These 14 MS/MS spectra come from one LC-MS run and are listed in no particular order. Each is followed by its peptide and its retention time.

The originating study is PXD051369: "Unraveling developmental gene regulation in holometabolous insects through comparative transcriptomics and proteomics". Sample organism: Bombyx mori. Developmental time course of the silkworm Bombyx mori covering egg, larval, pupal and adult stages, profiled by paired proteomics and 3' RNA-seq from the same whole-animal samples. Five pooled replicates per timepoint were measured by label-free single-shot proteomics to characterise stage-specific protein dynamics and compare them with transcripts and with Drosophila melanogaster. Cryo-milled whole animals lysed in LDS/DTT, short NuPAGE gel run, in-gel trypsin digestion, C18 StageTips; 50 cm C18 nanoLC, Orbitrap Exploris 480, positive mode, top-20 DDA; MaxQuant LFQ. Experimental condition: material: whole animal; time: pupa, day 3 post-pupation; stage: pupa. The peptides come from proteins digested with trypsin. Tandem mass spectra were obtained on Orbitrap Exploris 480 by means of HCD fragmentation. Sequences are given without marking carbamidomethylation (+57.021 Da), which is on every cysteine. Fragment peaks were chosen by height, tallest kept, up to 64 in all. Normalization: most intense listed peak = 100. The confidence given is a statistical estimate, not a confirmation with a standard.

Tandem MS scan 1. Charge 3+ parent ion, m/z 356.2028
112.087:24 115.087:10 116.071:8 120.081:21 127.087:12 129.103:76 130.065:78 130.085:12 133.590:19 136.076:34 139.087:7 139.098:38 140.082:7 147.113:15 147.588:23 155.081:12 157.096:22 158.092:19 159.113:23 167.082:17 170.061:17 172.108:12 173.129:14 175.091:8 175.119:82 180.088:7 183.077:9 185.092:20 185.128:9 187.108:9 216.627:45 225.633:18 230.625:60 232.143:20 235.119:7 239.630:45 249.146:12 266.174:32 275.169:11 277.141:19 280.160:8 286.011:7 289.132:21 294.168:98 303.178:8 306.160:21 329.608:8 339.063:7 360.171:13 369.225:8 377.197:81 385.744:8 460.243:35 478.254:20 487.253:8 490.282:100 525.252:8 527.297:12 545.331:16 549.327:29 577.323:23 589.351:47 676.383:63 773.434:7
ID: RHPSVLAMR - firm
Peak labels: immonium R-NH3 = 112.09, b2++ = 147.59, int. PS-CO = 157.10, y1-NH3 = 158.09, int. PS-H2O = 167.08, y1 = 175.12, int. PS = 185.09, int. LA = 185.13, b3-H2O++ = 187.11, b4-H2O++ = 230.63, int. HP = 235.12, b4++ = 239.63, a2 = 266.17, b2-NH3 = 277.14, b5-H2O++ = 280.16, y2-NH3 = 289.13, b2 = 294.17, y2 = 306.16, y3-NH3 = 360.17, y3 = 377.20, b4-H2O = 460.24, b4 = 478.25, y4 = 490.28, a5 = 549.33, b5 = 577.32, y5 = 589.35, y6 = 676.38, y7 = 773.43
RT: 33.3 min

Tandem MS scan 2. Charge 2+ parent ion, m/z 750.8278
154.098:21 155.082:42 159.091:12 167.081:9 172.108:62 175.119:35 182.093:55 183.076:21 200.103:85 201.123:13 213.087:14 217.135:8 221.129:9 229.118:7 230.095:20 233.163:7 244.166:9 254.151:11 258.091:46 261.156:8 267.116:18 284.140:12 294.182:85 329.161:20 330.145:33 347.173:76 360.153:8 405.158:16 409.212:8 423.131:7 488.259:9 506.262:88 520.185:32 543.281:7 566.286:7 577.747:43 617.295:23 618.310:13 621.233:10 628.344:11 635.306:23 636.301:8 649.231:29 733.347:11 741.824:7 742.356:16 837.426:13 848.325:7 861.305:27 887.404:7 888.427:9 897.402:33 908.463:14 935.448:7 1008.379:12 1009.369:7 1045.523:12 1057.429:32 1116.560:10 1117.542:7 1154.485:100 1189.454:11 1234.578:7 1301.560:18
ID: QAFPCFDEPDFK - firm
Peak labels: a2 = 172.11, b2-H2O = 182.09, b2-NH3 = 183.08, b2 = 200.10, int. PD = 213.09, int. PC-CO = 230.10, int. PC = 258.09, y2 = 294.18, b3-H2O = 329.16, b3-NH3 = 330.15, b3 = 347.17, int. FPC = 405.16, y3 = 409.21, int. CFD = 423.13, y4 = 506.26, int. PCFD = 520.19, y9++ = 577.75, y5-H2O = 617.30, y5 = 635.31, int. PCFDE = 649.23, prec-H2O++ = 741.82, y7 = 897.40, y8 = 1057.43, y9 = 1154.49, y10 = 1301.56
RT: 89.6 min

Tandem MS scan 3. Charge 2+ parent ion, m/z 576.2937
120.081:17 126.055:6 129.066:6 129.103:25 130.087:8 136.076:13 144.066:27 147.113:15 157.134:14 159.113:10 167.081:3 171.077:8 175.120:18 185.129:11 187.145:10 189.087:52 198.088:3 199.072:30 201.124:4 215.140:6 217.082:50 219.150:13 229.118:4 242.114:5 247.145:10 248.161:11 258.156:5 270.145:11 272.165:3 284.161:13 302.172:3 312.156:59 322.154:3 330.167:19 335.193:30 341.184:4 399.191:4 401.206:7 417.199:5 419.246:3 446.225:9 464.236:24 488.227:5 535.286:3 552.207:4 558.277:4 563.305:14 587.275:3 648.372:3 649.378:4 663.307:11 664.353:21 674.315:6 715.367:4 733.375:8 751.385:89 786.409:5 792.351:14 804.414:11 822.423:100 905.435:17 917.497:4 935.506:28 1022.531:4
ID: DTLASTVESTK - firm
Peak labels: y1-H2O = 129.10, y1-NH3 = 130.09, y1 = 147.11, int. LA-CO = 157.13, int. LA = 185.13, int. TL-CO = 187.15, a2 = 189.09, b2-H2O = 199.07, int. TV = 201.12, int. TL = 215.14, b2 = 217.08, int. VE = 229.12, y2 = 248.16, a3 = 302.17, b3-H2O = 312.16, b3 = 330.17, y3 = 335.19, b4 = 401.21, int. STVE = 417.20, y4-H2O = 446.23, y4 = 464.24, y5 = 563.31, y6 = 664.35, y7-H2O = 733.38, y7 = 751.39, y8-H2O = 804.41, y8 = 822.42, y9-H2O = 917.50, y9 = 935.51
RT: 48.1 min

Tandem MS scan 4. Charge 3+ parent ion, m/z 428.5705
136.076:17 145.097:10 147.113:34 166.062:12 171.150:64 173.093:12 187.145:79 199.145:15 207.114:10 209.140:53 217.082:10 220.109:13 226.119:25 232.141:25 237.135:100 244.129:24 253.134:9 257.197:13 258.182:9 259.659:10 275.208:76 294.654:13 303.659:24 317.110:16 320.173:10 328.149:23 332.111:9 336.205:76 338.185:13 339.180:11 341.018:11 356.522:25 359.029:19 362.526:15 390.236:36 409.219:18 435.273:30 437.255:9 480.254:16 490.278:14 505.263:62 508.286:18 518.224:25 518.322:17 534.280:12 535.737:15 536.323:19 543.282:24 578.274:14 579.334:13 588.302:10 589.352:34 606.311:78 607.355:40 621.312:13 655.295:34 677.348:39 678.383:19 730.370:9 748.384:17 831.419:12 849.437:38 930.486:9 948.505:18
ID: VVHVTAATDDKK - firm
Peak labels: int. TA-CO = 145.10, y1 = 147.11, a2 = 171.15, int. TA = 173.09, b2 = 199.15, int. VH-CO = 209.14, int. TD = 217.08, int. VH = 237.14, y4-H2O++ = 244.13, y4++ = 253.13, y2-H2O = 257.20, y2-NH3 = 258.18, b5-H2O++ = 259.66, y2 = 275.21, y5-H2O++ = 294.65, y5++ = 303.66, int. HVT-H2O = 320.17, int. TDD = 332.11, b3 = 336.21, int. HVT = 338.19, y6++ = 339.18, y10+++ = 362.53, y3 = 390.24, int. HVTA = 409.22, b4 = 435.27, int. VHVT = 437.26, y4 = 505.26, y10-H2O++ = 534.28, b5 = 536.32, y10++ = 543.28, y5-H2O = 588.30, b6-H2O = 589.35, y5 = 606.31, b6 = 607.36, y6 = 677.35, y7-H2O = 730.37, y7 = 748.38, y8-H2O = 831.42, y8 = 849.44, y9-H2O = 930.49, y9 = 948.51
RT: 21.8 min

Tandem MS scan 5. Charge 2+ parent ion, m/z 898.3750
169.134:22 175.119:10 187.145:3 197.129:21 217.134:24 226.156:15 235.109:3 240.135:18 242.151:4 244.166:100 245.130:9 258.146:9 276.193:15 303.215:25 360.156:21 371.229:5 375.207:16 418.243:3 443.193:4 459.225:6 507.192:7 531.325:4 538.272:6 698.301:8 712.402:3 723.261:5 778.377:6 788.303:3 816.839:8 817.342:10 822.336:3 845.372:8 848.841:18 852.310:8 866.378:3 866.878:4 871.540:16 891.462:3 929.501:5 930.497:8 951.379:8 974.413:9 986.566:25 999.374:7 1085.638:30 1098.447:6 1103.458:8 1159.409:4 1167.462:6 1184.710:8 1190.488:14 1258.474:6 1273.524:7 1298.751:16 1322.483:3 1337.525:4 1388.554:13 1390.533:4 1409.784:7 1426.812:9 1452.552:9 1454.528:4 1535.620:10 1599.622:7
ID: VPFDM[Oxidation]SEEFCYMPK - firm
Peak labels: a2 = 169.13, b2 = 197.13, int. PF-CO = 217.13, y2-H2O = 226.16, y2 = 244.17, int. PF = 245.13, int. PFD = 360.16, y3 = 375.21, b4 = 459.23, int. PFDM[Oxidation] = 507.19, y4 = 538.27, y5 = 698.30, y13-CH4SO++ = 816.84, y13-CH4SO++ isotope = 817.34, b7 = 822.34, y6 = 845.37, y13++ = 848.84, prec-CH4SO++ = 866.38, prec-CH4SO++ isotope = 866.88, b8 = 951.38, y7 = 974.41, b9 = 1098.45, y8 = 1103.46, y9 = 1190.49, b10 = 1258.47, y10-CH4SO = 1273.52, y10 = 1337.53, y11-CH4SO = 1388.55, y11 = 1452.55, y12-CH4SO = 1535.62, y12 = 1599.62
RT: 90.0 min

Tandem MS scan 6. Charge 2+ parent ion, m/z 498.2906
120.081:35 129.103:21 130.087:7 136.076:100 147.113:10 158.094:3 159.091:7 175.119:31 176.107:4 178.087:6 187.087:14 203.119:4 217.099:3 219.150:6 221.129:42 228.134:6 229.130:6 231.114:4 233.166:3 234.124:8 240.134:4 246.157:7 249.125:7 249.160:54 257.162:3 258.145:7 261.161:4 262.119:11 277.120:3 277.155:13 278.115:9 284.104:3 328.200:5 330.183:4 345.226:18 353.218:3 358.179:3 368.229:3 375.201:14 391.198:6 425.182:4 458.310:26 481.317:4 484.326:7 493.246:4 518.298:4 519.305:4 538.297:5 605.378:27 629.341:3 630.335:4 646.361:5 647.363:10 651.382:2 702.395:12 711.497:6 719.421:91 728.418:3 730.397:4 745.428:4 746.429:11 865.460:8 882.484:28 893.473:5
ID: LYNFIVAR - good
Peak labels: immonium F = 120.08, immonium Y = 136.08, y1-NH3 = 158.09, y1 = 175.12, y2-NH3 = 229.13, int. FI-CO = 233.17, int. NF-CO = 234.12, y2 = 246.16, a2 = 249.16, int. FI = 261.16, int. NF = 262.12, b2 = 277.16, int. YN = 278.12, y3-NH3 = 328.20, y3 = 345.23, int. NFI = 375.20, b3 = 391.20, int. YNF = 425.18, y4 = 458.31, y5 = 605.38, y6-NH3 = 702.40, y6 = 719.42, y7-NH3 = 865.46, y7 = 882.48
RT: 81.4 min

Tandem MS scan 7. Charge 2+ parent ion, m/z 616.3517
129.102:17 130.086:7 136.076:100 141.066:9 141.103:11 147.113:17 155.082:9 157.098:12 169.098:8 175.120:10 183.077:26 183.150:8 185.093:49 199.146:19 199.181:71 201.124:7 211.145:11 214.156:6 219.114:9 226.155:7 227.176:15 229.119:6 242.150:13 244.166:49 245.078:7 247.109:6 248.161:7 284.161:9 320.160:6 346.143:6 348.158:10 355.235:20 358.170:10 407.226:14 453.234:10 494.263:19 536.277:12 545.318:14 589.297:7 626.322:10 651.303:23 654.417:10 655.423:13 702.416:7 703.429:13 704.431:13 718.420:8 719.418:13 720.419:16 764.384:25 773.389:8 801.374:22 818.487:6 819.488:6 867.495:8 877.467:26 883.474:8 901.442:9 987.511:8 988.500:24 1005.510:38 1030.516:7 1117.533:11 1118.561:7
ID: IIQLLDEYPK - firm
Peak labels: y1-H2O = 129.10, y1-NH3 = 130.09, immonium Y = 136.08, y1 = 147.11, a2 = 199.18, int. LD-CO = 201.12, int. IQ-CO = 214.16, y2-H2O = 226.16, b2 = 227.18, int. LD = 229.12, int. IQ = 242.15, y2 = 244.17, int. DE = 245.08, b3 = 355.24, y3 = 407.23, y8-H2O++ = 494.26, y4 = 536.28, y5 = 651.30, y6 = 764.38, y7 = 877.47, y8-H2O = 987.51, y8-NH3 = 988.50
RT: 88.5 min

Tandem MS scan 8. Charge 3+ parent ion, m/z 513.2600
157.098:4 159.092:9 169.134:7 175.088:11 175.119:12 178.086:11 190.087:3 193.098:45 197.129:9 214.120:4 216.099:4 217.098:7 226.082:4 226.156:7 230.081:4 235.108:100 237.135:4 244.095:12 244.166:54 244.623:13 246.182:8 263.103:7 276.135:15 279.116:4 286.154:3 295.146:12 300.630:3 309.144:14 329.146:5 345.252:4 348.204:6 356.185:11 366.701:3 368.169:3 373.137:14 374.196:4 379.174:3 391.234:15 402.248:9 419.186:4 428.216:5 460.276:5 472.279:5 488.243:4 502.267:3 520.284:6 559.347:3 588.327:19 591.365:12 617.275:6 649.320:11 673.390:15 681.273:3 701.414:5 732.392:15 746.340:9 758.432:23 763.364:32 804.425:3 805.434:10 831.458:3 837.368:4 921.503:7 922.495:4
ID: HVHNEYGLWNLR - firm
Peak labels: immonium W = 159.09, y1 = 175.12, b2 = 237.14, b4++ = 244.62, y4-NH3++ = 286.15, b5-NH3++ = 300.63, b5++ = 309.14, b3-H2O = 356.19, b3 = 374.20, y3 = 402.25, b7++ = 419.19, b4 = 488.24, y4 = 588.33, b5 = 617.28, y5 = 701.41, y6 = 758.43, b7 = 837.37, y7 = 921.50
RT: 62.1 min

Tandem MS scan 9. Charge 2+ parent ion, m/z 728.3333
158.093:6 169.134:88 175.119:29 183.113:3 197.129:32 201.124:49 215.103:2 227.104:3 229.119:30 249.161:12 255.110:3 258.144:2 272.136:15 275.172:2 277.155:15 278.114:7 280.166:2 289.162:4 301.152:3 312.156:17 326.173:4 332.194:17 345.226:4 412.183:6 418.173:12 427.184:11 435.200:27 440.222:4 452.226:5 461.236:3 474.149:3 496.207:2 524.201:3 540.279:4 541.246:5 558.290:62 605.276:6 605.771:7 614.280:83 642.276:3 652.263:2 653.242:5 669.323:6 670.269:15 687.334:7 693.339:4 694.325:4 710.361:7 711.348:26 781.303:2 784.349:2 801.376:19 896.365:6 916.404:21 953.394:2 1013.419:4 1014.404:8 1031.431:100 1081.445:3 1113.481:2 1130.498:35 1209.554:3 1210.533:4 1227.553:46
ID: VEPVDDNEPEGQK - firm
Peak labels: int. PV-CO = 169.13, int. PV = 197.13, a2 = 201.12, int. VD = 215.10, int. EP = 227.10, b2 = 229.12, y2-NH3 = 258.14, y2 = 275.17, int. PVD = 312.16, b3 = 326.17, y3 = 332.19, int. PEGQ = 412.18, int. PVDD = 427.18, y4 = 461.24, int. DDNE = 474.15, y5-H2O = 540.28, y5 = 558.29, y11-H2O++ = 605.28, y11-NH3++ = 605.77, y11++ = 614.28, y6-H2O = 669.32, int. PVDDNE = 670.27, y6 = 687.33, y7-NH3 = 784.35, y7 = 801.38, y8 = 916.40, y9-H2O = 1013.42, y9-NH3 = 1014.40, y9 = 1031.43, y10-NH3 = 1113.48, y10 = 1130.50, y11-NH3 = 1210.53, y11 = 1227.55
RT: 32.5 min

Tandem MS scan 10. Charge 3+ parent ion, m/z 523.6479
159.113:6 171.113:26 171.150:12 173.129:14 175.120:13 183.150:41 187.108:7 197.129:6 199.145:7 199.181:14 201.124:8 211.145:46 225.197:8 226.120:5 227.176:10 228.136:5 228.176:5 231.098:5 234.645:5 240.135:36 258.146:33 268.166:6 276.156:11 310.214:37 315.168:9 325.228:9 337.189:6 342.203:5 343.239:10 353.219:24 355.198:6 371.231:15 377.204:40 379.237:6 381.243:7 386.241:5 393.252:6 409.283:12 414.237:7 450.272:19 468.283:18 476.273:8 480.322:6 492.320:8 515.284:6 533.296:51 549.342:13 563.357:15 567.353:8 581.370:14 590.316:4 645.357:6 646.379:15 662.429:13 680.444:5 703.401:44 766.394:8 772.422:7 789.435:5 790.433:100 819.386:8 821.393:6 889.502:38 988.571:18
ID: VASIPIVVSGIGVTEK - firm
Peak labels: int. VS-CO = 159.11, b2 = 171.11, int. VV-CO = 171.15, int. SI-CO = 173.13, int. IP-CO = 183.15, int. VS = 187.11, int. VV = 199.15, int. SI = 201.12, int. IP = 211.15, int. GIG = 228.14, int. TE = 231.10, b3-H2O = 240.14, b3 = 258.15, y2 = 276.16, int. PIV = 310.21, int. SGIG = 315.17, b4-H2O = 353.22, b4 = 371.23, y3 = 377.20, int. PIVV = 409.28, b5-H2O = 450.27, b5 = 468.28, y4 = 476.27, y5-H2O = 515.28, y5 = 533.30, b6-H2O = 563.36, b6 = 581.37, y6 = 646.38, b7-H2O = 662.43, y7 = 703.40, y8-H2O = 772.42, y8 = 790.43, y9 = 889.50, y10 = 988.57
RT: 100.5 min

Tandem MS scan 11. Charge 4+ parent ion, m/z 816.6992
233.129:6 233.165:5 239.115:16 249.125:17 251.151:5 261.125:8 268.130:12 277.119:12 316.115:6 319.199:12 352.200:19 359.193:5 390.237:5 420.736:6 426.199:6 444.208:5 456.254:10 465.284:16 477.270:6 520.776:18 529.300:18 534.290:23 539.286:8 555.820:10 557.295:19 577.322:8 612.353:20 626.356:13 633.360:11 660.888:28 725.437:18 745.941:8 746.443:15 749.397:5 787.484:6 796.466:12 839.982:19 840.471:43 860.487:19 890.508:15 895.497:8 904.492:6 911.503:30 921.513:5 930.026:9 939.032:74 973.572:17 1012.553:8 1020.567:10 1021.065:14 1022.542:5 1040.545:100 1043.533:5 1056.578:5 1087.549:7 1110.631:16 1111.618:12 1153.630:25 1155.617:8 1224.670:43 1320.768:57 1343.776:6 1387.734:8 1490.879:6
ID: THLLFLDAELAYPTSTGLPLHLNLVGSATAK - firm
Peak labels: int. YP-CO = 233.13, b2 = 239.12, int. HL = 251.15, int. YP = 261.13, int. DAE = 316.12, y3 = 319.20, b3 = 352.20, int. STGL = 359.19, y4 = 390.24, b7++ = 420.74, int. PTSTG = 444.21, b8++ = 456.25, b4 = 465.28, y5 = 477.27, b9++ = 520.78, y6 = 534.29, y11++ = 555.82, int. PTSTGL = 557.30, b10++ = 577.32, b5 = 612.35, y19+++ = 626.36, y7 = 633.36, y13++ = 660.89, b6 = 725.44, y15++ = 745.94, y8 = 746.44, y16++ = 796.47, y17++ = 839.98, b7 = 840.47, y9 = 860.49, y18++ = 890.51, b8 = 911.50, y19-H2O++ = 930.03, y19++ = 939.03, y10 = 973.57, a9 = 1012.55, y20++ = 1020.57, y20++ isotope = 1021.07, b9-H2O = 1022.54, b9 = 1040.55, y11 = 1110.63, b10 = 1153.63, b11 = 1224.67, y13 = 1320.77, b12 = 1387.73, y15 = 1490.88
RT: 113.5 min

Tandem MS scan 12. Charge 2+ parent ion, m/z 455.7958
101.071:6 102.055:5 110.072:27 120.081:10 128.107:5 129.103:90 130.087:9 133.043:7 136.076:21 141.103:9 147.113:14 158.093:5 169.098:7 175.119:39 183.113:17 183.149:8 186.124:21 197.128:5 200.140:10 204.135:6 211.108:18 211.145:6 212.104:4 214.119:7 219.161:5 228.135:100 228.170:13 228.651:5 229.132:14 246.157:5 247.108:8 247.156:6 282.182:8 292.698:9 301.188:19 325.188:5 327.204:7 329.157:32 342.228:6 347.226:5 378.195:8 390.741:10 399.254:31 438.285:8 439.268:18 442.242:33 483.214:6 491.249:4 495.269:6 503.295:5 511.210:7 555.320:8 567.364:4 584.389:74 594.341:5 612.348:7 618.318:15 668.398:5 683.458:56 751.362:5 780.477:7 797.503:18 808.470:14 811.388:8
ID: LNVKPIAR - firm
Peak labels: y1-NH3 = 158.09, y1 = 175.12, int. PI-CO = 183.15, int. NV-CO = 186.12, a2 = 200.14, b2-NH3 = 211.11, int. PI = 211.15, int. NV = 214.12, b2 = 228.14, int. VK = 228.17, y4++ = 228.65, y2-NH3 = 229.13, y2 = 246.16, int. PIA = 282.18, y5++ = 292.70, b3 = 327.20, y7-NH3++ = 390.74, y7++ = 399.25, y4-H2O = 438.29, y4-NH3 = 439.27, y5-NH3 = 567.36, y5 = 584.39, y6 = 683.46, y7-NH3 = 780.48, y7 = 797.50
RT: 38.5 min

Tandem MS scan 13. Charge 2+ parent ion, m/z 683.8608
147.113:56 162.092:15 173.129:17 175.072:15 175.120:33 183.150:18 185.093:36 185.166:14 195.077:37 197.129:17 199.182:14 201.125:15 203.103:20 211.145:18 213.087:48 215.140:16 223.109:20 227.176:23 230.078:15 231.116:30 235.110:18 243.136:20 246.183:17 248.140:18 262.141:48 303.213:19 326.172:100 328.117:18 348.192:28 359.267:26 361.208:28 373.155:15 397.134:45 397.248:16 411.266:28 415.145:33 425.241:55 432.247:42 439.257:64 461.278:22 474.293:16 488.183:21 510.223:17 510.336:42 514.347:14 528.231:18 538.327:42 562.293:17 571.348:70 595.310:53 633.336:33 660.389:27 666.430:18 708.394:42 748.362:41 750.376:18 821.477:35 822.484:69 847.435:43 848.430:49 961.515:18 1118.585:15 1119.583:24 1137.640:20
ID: ETDSLLIYAVDK - firm
Peak labels: y1 = 147.11, a2 = 203.10, b2-H2O = 213.09, y2 = 262.14, b3-H2O = 328.12, int. IYA = 348.19, y3 = 361.21, b4-H2O = 415.15, y4 = 432.25, int. LIYA = 461.28, b5-H2O = 528.23, y5 = 595.31, y6 = 708.39, y7 = 821.48
RT: 91.7 min

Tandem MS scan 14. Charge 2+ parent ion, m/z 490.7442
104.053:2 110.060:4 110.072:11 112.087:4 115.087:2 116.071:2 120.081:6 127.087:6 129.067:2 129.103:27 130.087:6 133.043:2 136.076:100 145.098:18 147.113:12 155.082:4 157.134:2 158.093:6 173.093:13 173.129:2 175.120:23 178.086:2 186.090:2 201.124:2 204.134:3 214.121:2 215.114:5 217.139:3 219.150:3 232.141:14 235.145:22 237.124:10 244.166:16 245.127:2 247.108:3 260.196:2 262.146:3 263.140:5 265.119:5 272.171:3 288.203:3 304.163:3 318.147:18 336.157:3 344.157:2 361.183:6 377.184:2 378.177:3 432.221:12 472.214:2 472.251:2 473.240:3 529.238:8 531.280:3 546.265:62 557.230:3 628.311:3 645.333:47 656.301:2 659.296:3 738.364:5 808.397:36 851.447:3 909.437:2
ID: ATYVNAEGR - firm
Peak labels: immonium R-NH3 = 112.09, immonium Y = 136.08, a2 = 145.10, b2-H2O = 155.08, y1-NH3 = 158.09, b2 = 173.09, y1 = 175.12, int. NA = 186.09, int. VN = 214.12, y2-NH3 = 215.11, y2 = 232.14, int. YV-CO = 235.15, int. TY-CO = 237.12, int. TY-H2O = 247.11, int. YV = 263.14, int. TY = 265.12, b3-H2O = 318.15, b3 = 336.16, y3-NH3 = 344.16, y3 = 361.18, int. YVN = 377.18, y4 = 432.22, y5-NH3 = 529.24, y5 = 546.27, y6-NH3 = 628.31, y6 = 645.33, y7 = 808.40, y8 = 909.44
RT: 30.0 min